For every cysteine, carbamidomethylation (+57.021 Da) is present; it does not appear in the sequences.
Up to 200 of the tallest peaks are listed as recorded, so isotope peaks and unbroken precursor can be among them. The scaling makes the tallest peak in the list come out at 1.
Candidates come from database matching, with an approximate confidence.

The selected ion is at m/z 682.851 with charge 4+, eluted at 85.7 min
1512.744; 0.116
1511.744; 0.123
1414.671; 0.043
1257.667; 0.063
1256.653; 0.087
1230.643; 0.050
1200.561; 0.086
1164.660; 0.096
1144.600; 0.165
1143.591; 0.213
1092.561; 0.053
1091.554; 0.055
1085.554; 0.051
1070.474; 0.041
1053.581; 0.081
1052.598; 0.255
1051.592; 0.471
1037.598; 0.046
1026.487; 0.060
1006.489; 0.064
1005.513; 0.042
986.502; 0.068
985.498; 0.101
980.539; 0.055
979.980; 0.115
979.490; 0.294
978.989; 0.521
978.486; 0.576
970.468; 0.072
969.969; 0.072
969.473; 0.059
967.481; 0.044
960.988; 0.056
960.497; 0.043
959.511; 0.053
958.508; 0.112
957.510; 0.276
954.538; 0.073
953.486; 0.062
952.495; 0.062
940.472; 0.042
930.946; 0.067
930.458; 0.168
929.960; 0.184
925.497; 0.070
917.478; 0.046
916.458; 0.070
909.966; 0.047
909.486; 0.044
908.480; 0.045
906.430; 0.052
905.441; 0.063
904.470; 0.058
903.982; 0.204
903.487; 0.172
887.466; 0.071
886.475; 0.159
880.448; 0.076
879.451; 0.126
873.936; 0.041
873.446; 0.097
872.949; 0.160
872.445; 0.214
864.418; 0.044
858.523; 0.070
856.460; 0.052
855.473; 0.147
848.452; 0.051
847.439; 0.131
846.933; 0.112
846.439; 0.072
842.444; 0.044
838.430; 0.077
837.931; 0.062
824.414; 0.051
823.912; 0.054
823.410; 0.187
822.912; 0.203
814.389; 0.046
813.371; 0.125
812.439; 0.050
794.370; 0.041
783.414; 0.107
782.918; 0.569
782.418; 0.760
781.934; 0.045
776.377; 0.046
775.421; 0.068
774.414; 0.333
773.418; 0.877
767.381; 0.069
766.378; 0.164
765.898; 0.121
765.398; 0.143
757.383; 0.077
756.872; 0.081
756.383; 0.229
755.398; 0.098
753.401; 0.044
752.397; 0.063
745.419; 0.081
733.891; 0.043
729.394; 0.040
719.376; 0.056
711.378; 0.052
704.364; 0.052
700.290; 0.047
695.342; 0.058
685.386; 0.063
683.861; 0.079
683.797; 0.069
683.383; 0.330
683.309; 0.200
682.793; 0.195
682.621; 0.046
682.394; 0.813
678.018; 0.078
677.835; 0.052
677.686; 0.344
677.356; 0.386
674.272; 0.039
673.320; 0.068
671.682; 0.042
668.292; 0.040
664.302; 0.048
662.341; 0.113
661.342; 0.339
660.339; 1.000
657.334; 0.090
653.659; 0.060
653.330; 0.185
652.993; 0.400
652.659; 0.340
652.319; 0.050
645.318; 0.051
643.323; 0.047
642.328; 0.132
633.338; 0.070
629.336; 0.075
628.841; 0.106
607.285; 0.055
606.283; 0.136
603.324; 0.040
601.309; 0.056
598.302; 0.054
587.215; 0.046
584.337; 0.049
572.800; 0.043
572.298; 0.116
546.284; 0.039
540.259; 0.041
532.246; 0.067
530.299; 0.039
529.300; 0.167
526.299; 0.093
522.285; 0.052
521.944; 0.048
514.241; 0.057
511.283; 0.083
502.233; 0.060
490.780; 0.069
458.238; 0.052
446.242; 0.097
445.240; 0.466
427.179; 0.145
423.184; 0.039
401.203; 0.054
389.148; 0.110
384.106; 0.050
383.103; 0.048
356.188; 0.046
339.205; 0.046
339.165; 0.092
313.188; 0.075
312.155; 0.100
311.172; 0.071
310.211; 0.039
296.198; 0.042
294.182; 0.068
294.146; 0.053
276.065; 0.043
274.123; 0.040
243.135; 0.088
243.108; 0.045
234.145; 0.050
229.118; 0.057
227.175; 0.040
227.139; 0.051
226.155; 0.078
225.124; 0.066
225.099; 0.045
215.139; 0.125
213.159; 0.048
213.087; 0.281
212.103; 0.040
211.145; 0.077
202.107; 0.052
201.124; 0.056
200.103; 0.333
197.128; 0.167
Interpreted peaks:
234.15: y(2) +SK
445.24: y(4) +PN
886.48: y(8)
957.51: y(9) +A
1143.59: y(10) +W
572.30: y(10)^2+
628.84: y(11)^2+ +L
685.39: y(12)^2+ +L
765.40: y(13)^2+ +C
822.91: y(14)^2+ +D
872.45: y(15)^2+ +V
929.96: y(16)^2+ +D
652.66: y(17)^3+ +P
226.16: b(2) +KP
529.30: b(5) +TTT
660.34: b(6) +M
773.42: b(7) +I
985.50: b(9) +PD
969.47: y(17)-H2O^2+
511.28: b(5)-H2O
642.33: b(6)-H2O
211.15: internal IP
212.10: internal PN
213.09: internal PD
227.18: internal LL
274.12: internal CL
276.07: internal DC
312.16: internal PDV
389.15: internal DCL
401.20: internal PTTT
427.18: internal PDVD
502.23: internal DCLL
532.25: internal PTTTM
587.22: internal PDVDC
446.24: y(4) iso1
530.30: b(5) iso1
572.80: y(10)^2+ iso1
652.99: y(17)^3+ iso1
653.33: y(17)^3+ iso2
653.66: y(17)^3+ iso3
661.34: b(6) iso1
662.34: b(6) iso2
765.90: y(13)^2+ iso1
774.41: b(7) iso1
775.42: b(7) iso2
823.41: y(14)^2+ iso1
823.91: y(14)^2+ iso2
824.41: y(14)^2+ iso3
872.95: y(15)^2+ iso1
873.45: y(15)^2+ iso2
930.46: y(16)^2+ iso1
958.51: y(9) iso1
959.51: y(9) iso2
969.97: y(17)-H2O^2+ iso1
970.47: y(17)-H2O^2+ iso2
986.50: b(9) iso1
1144.60: y(10) iso1
Assignment: KPTTTMIPDVDCLLWAIGRDPNSK (confidence 99%)
Mods: only the fixed ones
Molecular formula: C119H194N32O37S2
Explained intensity: 38%
Bonds covered: 15 of 23
From protein: Glutathione reductase, mitochondrial (Gsr, P47791)
Location: 295-318
Species: Mus musculus
Neutral mass: 2727.375 Da
Residues whose order the peaks leave open: K1-P2, I17-D20, P21-N22, S23-K24
Probably mixed in: AQLPVVVFTFSR (2+, m/z 682.39): b(2) 200.10, b(3) 313.19, y(5) 657.33, y(7) 855.47, y(8) 954.54, y(9) 1051.59

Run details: The origin of the sample is Mus musculus. The study asks whether glycolipid- and galectin-driven (GL-Lect) endocytosis operates in mouse intestinal enterocytes. Galectins in jejunum enterocyte lysates were enriched with lactose beads and identified by MS. His-tagged galectin-3 bound to jejunum (versus PBS alone) was pulled down with Ni-NTA to identify its binding partners. Sample conditions: strain: C57BL/6; material: jejunum enterocytes. The enzyme used for digestion was trypsin. Ions fragmented via HCD.